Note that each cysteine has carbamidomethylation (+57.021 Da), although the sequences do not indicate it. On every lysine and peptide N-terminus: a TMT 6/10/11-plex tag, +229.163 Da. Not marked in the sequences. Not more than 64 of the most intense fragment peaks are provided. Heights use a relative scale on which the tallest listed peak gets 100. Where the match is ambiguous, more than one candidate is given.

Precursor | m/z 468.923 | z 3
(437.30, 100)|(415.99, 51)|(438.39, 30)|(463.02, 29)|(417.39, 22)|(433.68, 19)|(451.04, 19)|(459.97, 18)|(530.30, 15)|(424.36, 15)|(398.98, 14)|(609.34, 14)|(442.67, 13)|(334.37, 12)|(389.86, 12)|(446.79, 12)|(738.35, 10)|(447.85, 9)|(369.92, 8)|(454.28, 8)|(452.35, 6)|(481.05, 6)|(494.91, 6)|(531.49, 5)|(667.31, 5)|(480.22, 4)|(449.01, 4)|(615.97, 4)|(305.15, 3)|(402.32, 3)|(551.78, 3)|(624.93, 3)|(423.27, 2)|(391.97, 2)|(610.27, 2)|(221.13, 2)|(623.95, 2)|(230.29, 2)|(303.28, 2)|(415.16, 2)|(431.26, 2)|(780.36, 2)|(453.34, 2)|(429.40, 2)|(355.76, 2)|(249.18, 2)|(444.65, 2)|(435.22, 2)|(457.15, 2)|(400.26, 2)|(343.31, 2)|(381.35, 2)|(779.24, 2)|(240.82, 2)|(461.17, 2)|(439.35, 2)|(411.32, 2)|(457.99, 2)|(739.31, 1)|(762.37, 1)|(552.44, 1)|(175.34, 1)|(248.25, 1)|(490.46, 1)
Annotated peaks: y4 at 417.39 | y5 +I at 530.30 | y6 +H at 667.31 | y6(2+) at 334.37 | y7(2+) +E at 398.98 | b2 +LH at 480.22 | b3 +E at 609.34 | b3(2+) at 305.15 | b4 +E at 738.35 | b6(2+) +HI at 494.91 | b7(2+) +N at 551.78 | b9(2+) +AG at 615.97 | y7-H2O(2+) at 389.86 | a2 at 452.35 | y5 13C at 531.49 | b3 13C at 610.27 | b4 13C at 739.31
Plausible peptides: {"LHEEHINAGR": "99%"}
PTMs: only the fixed ones | Molecular formula: C57[13C]4H98N19[15N]O18 | Explained intensity: 26% | Backbone bonds with an ion: 7 of 9 | From protein: Syntaxin-17 (Stx17, Q9D0I4) | Location: 51-60 | Order taken from the database: L1-H2, A8-G9

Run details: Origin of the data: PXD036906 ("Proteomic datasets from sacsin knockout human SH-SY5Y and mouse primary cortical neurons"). Sample species: Mus musculus. Enzymatic digestion was performed using trypsin. Fragment ions were generated by CID. Expect fragment mass errors of up to 0.5 m/z.